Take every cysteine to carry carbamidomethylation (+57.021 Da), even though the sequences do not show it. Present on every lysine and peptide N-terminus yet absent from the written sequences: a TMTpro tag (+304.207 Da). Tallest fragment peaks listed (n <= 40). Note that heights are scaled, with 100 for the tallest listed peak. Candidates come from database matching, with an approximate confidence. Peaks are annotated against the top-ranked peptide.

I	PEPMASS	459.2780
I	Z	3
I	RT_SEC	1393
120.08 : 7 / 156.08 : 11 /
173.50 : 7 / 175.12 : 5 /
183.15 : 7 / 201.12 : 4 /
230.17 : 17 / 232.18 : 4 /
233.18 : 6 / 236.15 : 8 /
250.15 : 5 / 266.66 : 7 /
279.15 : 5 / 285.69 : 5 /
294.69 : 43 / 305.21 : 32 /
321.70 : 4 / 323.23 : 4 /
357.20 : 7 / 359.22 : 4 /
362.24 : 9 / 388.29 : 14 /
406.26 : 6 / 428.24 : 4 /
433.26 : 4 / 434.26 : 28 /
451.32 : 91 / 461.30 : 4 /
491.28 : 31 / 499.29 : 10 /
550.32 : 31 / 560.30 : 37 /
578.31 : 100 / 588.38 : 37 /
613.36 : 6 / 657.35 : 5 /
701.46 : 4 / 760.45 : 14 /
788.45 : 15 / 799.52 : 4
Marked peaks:
mz,ion
451.32,y1+
588.38,y2+
294.69,y2++
701.46,y3+
434.26,b1+
491.28,b2+
578.31,b3+
788.45,b5+
560.30,b3-H2O+
657.35,b4-H2O+
406.26,a1+
550.32,a3+
760.45,a5+
305.21,intact tag
Likeliest peptide: EGSPLHK
Confidence: 0.99
Other candidates: nothing close
Intensity explained: 73% | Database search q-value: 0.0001 | Source protein: CAP-Gly domain-containing linker protein 2 (Clip2, O55156) | Protein positions: 41-47 | Taxon: Rattus norvegicus | Neutral mass: 1374.812 Da | Stretches of unproven order: none

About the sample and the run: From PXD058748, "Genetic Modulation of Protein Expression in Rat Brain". Source organism: Rattus norvegicus. Sample details: material: whole brain. Digestion enzyme: trypsin. Recorded with HCD fragmentation (instrument: Orbitrap Fusion).